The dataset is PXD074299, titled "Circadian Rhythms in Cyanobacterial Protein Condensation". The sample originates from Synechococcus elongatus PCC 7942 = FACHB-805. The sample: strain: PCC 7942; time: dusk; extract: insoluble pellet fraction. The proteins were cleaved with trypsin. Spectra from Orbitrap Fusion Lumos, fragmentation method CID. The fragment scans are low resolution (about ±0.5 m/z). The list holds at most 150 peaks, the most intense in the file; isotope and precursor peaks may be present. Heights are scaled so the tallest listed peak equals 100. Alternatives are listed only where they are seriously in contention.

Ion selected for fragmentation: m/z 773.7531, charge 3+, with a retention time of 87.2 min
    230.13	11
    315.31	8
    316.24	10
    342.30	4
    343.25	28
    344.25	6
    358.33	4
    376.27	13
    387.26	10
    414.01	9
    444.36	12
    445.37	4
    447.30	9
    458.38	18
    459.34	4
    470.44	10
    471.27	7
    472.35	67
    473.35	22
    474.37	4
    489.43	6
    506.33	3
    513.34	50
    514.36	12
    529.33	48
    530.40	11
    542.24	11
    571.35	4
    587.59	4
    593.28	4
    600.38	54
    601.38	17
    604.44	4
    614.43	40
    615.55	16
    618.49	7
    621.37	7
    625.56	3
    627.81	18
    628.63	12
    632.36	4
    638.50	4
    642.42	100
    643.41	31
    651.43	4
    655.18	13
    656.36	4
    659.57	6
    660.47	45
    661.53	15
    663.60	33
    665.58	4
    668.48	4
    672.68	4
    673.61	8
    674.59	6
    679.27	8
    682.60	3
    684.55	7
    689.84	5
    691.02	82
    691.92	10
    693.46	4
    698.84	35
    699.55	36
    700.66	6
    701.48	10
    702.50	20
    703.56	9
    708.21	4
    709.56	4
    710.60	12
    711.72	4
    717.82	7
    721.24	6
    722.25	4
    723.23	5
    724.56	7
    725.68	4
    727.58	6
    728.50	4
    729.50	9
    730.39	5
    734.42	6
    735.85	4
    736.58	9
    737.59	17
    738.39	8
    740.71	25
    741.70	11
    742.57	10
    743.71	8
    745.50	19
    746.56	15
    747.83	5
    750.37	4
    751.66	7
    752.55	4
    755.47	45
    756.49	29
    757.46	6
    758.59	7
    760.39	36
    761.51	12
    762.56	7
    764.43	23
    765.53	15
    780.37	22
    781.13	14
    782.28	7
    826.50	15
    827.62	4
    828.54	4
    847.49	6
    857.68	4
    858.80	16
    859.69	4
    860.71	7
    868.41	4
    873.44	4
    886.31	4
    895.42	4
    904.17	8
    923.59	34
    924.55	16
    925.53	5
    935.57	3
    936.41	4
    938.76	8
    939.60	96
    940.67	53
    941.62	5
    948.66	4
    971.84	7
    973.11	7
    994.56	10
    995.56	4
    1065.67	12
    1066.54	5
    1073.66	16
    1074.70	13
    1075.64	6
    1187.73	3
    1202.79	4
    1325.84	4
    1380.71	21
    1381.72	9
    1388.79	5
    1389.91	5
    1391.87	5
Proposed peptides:
- (+229.16)-VAAALNGIPFAAAYC(+57.02)SPLQR [almost certain, 99%]
Error: -1.4 ppm
Bonds covered: 10 of 19
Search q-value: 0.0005
Precursor neutral mass: 2318.237 Da
Residues whose order the peaks leave open: V1-A4, L5-G7, F10-A11, P17-R20
Explained peaks: 513.34 (y4), 600.38 (y5), 760.39 (y6), 923.59 (y7), 994.56 (y8), 1065.67 (y9), 642.42 (y11++), 1380.71 (y12), 691.02 (y12++), 542.24 (b4), 826.50 (b7), 939.60 (b8), 627.81 (b11++), 1325.84 (b12), 663.60 (b12++), 698.84 (b13++), 780.37 (b14++), 514.36 (y4 isotope), 601.38 (y5 isotope), 761.51 (y6 isotope), 827.62 (b7 isotope), 924.55 (y7 isotope), 940.67 (b8 isotope), 995.56 (y8 isotope), 1066.54 (y9 isotope), 1381.72 (y12 isotope)